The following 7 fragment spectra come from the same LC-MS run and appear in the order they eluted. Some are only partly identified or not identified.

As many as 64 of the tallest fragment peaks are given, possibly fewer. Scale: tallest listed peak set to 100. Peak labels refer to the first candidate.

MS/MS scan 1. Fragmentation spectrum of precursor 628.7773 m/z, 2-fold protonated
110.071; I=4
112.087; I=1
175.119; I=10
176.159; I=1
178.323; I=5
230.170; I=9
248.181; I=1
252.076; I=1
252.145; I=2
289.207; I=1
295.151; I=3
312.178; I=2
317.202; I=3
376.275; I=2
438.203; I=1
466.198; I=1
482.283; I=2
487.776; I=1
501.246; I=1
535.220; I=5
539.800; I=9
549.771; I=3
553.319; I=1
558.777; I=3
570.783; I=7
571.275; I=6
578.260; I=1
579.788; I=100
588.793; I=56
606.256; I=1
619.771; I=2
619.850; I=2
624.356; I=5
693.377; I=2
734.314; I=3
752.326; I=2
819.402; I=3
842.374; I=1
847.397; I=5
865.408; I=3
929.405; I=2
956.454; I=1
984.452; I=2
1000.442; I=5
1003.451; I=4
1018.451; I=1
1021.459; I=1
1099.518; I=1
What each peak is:
ion	m/z
y1	175.119
y2	312.178
y4	482.283
y5	553.319
y6	624.356
b1	317.202
b2	466.198
y2-NH3	295.151
y7-H3PO4	693.377
y8-H3PO4	842.374
b3-H3PO4	535.220
b4-H3PO4	606.256
b6-H3PO4	734.314
b7-H3PO4	847.397
b8-H3PO4	984.452
a1	289.207
a2	438.203
precursor-H3PO4++	579.788
precursor-H2O++	619.771
imm(H)	110.071
imm(R-NH3)	112.087
intact tag	230.170
Match: (tmt)-SC(mmts)S(ph)AAGLHR
How sure: confident, 99%

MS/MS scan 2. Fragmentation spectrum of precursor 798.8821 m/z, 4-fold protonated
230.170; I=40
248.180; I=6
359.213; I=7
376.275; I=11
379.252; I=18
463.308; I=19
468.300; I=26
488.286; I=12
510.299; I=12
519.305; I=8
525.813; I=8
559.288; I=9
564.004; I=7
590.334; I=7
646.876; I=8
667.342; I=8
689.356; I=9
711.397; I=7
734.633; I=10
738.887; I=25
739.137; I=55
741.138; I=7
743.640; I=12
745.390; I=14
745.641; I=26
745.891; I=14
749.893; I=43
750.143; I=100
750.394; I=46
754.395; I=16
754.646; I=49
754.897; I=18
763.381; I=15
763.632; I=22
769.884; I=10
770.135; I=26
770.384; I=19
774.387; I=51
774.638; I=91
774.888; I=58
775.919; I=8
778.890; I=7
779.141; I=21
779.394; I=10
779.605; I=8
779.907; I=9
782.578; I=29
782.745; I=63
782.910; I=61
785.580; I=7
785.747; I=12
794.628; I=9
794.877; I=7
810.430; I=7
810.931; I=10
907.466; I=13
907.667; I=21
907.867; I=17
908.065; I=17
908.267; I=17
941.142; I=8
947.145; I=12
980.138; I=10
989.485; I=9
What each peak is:
ion	m/z
y1	376.275
y2	463.308
y4++	468.300
y5++	525.813
y6++	590.334
y7++	646.876
y8++	711.397
y9++	775.919
b5++	559.288
y10-H3PO4++	810.430
y13-H3PO4++	989.485
b3-H3PO4++	379.252
b5-H3PO4++	510.299
b8-H3PO4++	689.356
precursor-H3PO4++++	774.387
precursor-NH3++++	794.628
intact tag	230.170
precursor-H3PO4++++ isotope	774.638
precursor-H3PO4++++ 2nd isotope	774.888
precursor-NH3++++ isotope	794.877
y10-H3PO4++ isotope	810.931
Match: (tmt)-K(tmt)TS(ph)FDENDS(ph)EELEDK(tmt)DSK(tmt)
How sure: leaning, 75%
Other possibilities: (tmt)-K(tmt)T(ph)SFDENDS(ph)EELEDK(tmt)DSK(tmt) (doubtful, 25%)
Too few site-determining ions to place the modification firmly.

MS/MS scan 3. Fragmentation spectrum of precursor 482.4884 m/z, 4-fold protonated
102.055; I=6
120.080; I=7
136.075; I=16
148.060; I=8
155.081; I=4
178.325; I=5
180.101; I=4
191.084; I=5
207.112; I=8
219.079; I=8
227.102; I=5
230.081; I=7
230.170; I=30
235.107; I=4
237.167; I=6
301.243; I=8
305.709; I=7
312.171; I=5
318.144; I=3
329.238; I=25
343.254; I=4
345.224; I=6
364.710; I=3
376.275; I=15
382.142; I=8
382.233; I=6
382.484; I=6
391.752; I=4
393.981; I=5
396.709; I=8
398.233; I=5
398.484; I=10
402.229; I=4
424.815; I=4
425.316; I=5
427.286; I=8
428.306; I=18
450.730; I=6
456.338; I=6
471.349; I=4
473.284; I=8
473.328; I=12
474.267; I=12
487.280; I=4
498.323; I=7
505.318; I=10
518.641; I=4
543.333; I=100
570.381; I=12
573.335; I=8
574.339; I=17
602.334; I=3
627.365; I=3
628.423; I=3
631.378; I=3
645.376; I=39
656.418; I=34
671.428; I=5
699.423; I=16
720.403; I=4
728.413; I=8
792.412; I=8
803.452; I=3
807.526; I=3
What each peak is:
ion	m/z
y1	148.060
y2	505.318
b1	329.238
b2	428.306
b3	543.333
b4	656.418
b5	803.452
y3-H3PO4	574.339
y4-H3PO4	645.376
y5-H3PO4	792.412
y5-H3PO4++	396.709
a1	301.243
a4	628.423
int M(ox)A-CO	191.084
int AY-CO	207.112
int M(ox)A	219.079
int AY	235.107
int M(ox)AY	382.142
imm(E)	102.055
imm(Y)	136.075
intact tag	230.170
Match: (tmt)-VVDLM(ox)AYM(ox)AS(ph)K(tmt)E
How sure: confident, 99%

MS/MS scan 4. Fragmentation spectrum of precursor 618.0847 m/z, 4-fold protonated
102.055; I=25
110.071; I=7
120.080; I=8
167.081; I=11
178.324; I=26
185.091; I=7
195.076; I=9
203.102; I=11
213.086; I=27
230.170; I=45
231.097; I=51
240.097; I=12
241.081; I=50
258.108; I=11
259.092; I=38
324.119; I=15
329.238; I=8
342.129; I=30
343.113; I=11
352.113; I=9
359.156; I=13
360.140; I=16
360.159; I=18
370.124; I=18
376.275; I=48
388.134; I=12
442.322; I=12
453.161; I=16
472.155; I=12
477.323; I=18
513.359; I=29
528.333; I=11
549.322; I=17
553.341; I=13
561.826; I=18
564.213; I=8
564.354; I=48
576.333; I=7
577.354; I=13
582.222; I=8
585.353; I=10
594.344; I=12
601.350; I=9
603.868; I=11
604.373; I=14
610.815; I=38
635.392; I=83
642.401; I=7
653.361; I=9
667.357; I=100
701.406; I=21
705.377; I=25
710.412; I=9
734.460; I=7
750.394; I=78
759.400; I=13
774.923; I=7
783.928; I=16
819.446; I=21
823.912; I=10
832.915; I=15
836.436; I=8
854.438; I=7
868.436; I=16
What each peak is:
ion	m/z
y1	376.275
y2	477.323
y3	564.354
y4	635.392
y5	734.460
b8++	610.815
b9++	667.357
b11++	759.400
b12++	832.915
b13++	868.436
b8-H3PO4++	561.826
b11-H3PO4++	710.412
b11-H2O++	750.394
b12-H3PO4++	783.928
b12-H2O++	823.912
b13-H3PO4++	819.446
int PS-H2O	167.081
int PS	185.091
imm(E)	102.055
intact tag	230.170
Match: (tmt)-LSRQPS(ph)IELPSM(ox)AVASTK(tmt)
How sure: leaning, 65%
Other possibilities: (tmt)-LS(ph)RQPSIELPSM(ox)AVASTK(tmt) (doubtful, 30%)
Too few site-determining ions to place the modification firmly.

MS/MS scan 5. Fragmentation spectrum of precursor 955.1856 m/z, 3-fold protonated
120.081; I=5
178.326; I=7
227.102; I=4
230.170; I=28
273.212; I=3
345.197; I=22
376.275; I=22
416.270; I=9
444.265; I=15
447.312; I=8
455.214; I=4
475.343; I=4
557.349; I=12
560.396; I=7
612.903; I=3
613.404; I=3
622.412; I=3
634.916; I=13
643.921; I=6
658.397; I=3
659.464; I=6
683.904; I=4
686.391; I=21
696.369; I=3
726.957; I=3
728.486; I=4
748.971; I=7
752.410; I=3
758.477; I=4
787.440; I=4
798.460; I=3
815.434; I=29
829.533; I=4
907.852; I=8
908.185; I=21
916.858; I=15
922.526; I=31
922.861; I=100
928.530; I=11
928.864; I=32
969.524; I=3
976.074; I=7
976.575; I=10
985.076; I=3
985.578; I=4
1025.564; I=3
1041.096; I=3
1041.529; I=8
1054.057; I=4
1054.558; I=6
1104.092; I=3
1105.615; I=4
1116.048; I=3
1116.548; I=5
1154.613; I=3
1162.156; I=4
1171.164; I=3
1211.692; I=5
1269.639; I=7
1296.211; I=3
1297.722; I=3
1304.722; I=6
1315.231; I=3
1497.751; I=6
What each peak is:
ion	m/z
y1	376.275
y2	447.312
y3	560.396
y4	659.464
y10++	683.904
b1	345.197
b2	444.265
b3	557.349
b4	686.391
b5	815.434
b7	1041.529
b8	1154.613
b9	1269.639
b11	1497.751
y5-H3PO4	728.486
y6-H3PO4	829.533
y10-H3PO4++	634.916
y12-H3PO4++	748.971
y16-H3PO4++	976.074
b17-H3PO4++	1054.057
a2	416.270
a4	658.397
a5	787.440
precursor-H3PO4+++	922.526
int EP	227.102
int PEID	455.214
intact tag	230.170
precursor-H3PO4+++ isotope	922.861
y16-H3PO4++ isotope	976.575
b17-H3PO4++ isotope	1054.558
Match: (tmt)-DVLEEPEIDLDVALRTS(ph)VIAK(tmt)
How sure: fairly confident, 85%
Other possibilities: (tmt)-DVLEEPEIDLDVALRT(ph)SVIAK(tmt) (doubtful, 10%)
Too few site-determining ions to place the modification firmly.

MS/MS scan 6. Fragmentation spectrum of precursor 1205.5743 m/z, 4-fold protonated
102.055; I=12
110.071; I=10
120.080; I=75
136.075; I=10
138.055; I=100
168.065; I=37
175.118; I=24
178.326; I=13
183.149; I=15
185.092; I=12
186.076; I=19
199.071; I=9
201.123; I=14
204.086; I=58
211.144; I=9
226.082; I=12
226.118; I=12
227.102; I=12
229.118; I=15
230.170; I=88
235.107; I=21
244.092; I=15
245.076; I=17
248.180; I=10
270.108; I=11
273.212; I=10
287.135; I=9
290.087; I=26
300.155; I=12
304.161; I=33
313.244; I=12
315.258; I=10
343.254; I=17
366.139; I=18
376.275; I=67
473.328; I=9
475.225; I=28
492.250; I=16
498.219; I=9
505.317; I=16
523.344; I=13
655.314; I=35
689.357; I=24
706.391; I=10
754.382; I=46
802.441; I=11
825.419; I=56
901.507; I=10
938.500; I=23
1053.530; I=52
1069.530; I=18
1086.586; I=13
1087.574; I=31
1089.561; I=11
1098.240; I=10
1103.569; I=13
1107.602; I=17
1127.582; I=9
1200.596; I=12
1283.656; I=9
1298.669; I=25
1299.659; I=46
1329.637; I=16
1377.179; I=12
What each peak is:
ion	m/z
y1	175.118
y2	304.161
y4	475.225
y6	689.357
y7	802.441
y8	901.507
y10	1086.586
y12	1298.669
b1	343.254
b2	492.250
b3	655.314
b4	754.382
b5	825.419
b6	938.500
b7	1053.530
b8	1200.596
b9	1329.637
y2-NH3	287.135
a1	315.258
int PDG	270.108
int ALD	300.155
imm(E)	102.055
imm(F)	120.080
imm(Y)	136.075
intact tag	230.170
Match: (tmt)-LC(mmts)YVALDFEQEMATAASSSSLEK(tmt)GY(ph)ELPDGQVITIGNER
How sure: doubtful, 25%
Other possibilities: (tmt)-LC(mmts)YVALDFEQEMATAAS(ph)SSSLEK(tmt)GYELPDGQVITIGNER (doubtful, 15%); (tmt)-LC(mmts)YVALDFEQEMATAASS(ph)SSLEK(tmt)GYELPDGQVITIGNER (doubtful, 15%); (tmt)-LC(mmts)YVALDFEQEMATAASSS(ph)SLEK(tmt)GYELPDGQVITIGNER (doubtful, 15%)
Too few site-determining ions to place the modification firmly.

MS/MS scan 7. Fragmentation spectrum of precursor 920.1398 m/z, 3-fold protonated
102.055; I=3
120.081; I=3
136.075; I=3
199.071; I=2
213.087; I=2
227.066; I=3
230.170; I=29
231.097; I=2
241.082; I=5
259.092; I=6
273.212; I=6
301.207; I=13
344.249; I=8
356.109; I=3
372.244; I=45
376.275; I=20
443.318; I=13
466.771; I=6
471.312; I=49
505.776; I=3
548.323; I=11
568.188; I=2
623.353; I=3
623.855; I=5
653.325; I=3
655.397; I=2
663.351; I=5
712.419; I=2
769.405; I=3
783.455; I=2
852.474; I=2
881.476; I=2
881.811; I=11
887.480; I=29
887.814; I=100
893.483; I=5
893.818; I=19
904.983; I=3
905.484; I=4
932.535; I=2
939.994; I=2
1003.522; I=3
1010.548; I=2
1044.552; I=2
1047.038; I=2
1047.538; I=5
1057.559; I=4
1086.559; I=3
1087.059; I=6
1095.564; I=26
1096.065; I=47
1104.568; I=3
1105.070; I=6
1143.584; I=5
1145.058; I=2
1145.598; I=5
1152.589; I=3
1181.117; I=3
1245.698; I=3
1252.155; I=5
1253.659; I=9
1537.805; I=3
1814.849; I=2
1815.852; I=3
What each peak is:
ion	m/z
y1	376.275
y3	548.323
y4	663.351
y6	932.535
y6++	466.771
y9	1245.698
y9++	623.353
y11	1537.805
y11++	769.405
y14++	904.983
b1	301.207
b2	372.244
b3	471.312
b5	655.397
b6	712.419
b7	783.455
y7-NH3	1044.552
y17-H3PO4++	1003.522
y18-H3PO4++	1047.038
y19-H3PO4++	1095.564
b8-H3PO4	852.474
b10-H3PO4	1010.548
a1	273.212
a2	344.249
a3	443.318
precursor-H3PO4+++	887.480
imm(E)	102.055
imm(Y)	136.075
intact tag	230.170
y9++ isotope	623.855
y14++ isotope	905.484
y18-H3PO4++ isotope	1047.538
y19-H3PO4++ isotope	1096.065
Match: (tmt)-AAVPSGAS(ph)TGIYEALELRDGDK(tmt)
How sure: fairly confident, 95%

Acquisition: The biological source of the sample is Mus musculus. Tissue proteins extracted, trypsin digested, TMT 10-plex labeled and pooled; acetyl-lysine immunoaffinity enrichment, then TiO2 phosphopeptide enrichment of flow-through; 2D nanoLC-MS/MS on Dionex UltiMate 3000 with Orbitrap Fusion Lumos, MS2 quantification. Conditions of this sample: strain: C57BL/6J; material: quadriceps muscle; extract: TiO2 phosphopeptide enrichment (acetyl-lysine flow-through); sex: female; mixed groups: young, aged, aged + Corylin, pooled reference. For digestion, trypsin was used. Instrument of acquisition: Orbitrap Fusion Lumos.